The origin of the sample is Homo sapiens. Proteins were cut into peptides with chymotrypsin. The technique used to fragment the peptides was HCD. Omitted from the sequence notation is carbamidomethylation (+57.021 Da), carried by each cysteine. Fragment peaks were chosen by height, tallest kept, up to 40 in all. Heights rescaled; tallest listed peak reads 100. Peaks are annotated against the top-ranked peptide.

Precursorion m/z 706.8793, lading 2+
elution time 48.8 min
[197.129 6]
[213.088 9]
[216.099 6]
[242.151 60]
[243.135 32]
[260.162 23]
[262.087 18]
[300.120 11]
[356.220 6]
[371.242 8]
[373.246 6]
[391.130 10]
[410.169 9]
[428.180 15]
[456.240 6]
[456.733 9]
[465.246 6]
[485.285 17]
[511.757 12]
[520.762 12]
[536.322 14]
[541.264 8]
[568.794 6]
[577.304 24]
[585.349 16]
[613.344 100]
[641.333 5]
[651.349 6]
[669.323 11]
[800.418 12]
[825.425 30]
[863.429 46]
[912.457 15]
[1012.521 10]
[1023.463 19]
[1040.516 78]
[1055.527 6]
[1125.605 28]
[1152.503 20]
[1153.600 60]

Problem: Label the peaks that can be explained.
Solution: y2 260.162, y3 373.246, y7 800.418, b3 371.242, b4 485.285, b5 613.344, b7 825.425, b8 912.457, b8^2+ 456.733, b9 1040.516, b9^2+ 520.762, b10 1153.600, b10^2+ 577.304, b11^2+ 641.333, y2-18 242.151, y2-17 243.135, y3-17 356.220, b9-18^2+ 511.757, b10-17^2+ 568.794, a5 585.349, a9 1012.521, a10 1125.605, PD internal 213.088, SQ internal 216.099, PDS internal 300.120, QPDS internal 428.180, PDSQL internal 541.264, PDSQLQ internal 669.323

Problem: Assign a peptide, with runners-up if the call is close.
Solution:
1. RTLNQPDSQLQL (confidence 99%)

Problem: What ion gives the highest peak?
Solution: Identity of m/z 613.344: b5 - the first 5 residues (RTLNQ), charge 1+.

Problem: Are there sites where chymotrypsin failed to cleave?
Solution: 2 missed: after L3 and L10.

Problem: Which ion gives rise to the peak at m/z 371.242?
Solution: It is b3 at m/z 371.242: the first 3 residues (RTL), charge 1+.